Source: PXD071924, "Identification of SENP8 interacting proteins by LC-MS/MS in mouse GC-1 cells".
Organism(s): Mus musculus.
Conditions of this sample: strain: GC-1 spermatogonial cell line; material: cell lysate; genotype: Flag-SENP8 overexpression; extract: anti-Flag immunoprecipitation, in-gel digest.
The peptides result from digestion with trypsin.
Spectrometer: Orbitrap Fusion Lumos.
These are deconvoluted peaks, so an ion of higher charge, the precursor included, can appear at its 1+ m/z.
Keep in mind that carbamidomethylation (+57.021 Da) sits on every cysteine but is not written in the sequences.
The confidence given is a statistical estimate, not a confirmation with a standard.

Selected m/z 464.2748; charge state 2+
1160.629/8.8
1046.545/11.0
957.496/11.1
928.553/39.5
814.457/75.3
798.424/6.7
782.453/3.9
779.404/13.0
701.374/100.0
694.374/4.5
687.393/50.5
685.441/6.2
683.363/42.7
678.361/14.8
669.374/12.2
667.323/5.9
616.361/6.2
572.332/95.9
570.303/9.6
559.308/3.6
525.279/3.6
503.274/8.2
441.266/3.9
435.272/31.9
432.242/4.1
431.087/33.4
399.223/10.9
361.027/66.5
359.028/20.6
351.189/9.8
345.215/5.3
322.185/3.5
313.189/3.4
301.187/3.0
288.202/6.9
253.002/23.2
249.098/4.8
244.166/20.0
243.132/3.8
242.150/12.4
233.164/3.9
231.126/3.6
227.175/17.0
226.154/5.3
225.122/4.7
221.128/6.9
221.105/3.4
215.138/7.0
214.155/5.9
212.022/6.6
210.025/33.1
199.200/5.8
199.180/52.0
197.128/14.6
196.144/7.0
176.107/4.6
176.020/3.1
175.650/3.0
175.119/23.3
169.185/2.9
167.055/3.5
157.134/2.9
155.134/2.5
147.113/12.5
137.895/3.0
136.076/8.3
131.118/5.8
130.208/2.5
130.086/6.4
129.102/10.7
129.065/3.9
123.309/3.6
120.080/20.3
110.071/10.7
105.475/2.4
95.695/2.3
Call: LLEHFLR (99%)
Modifications: none
Elemental formula: C44H70N12O10
Monoisotopic mass: 926.5338 Da
Precursor error: +1.4 ppm
Cleavages seen: 6 of 6
Protein match: Bromodomain-containing protein 9 (Brd9, Q3UQU0)
Protein positions: 144-150
Protein's organism: Mus musculus
Measured neutral mass: 926.535 Da
Order taken from the database: none
Explained peaks: {"y5+": 701.374, "y4+": 572.332, "y6+": 814.457, "a2+": 199.180, "y5-H2O+": 683.363, "y3+": 435.272, "y1+": 175.119, "F immonium": 120.080, "b2+": 227.175, "y6-NH3++": 399.223, "H immonium": 110.071, "y5++": 351.189, "int(LE-CO)": 215.138, "y2+": 288.202, "int(LE-H2O)": 225.122, "int(LE)": 243.132}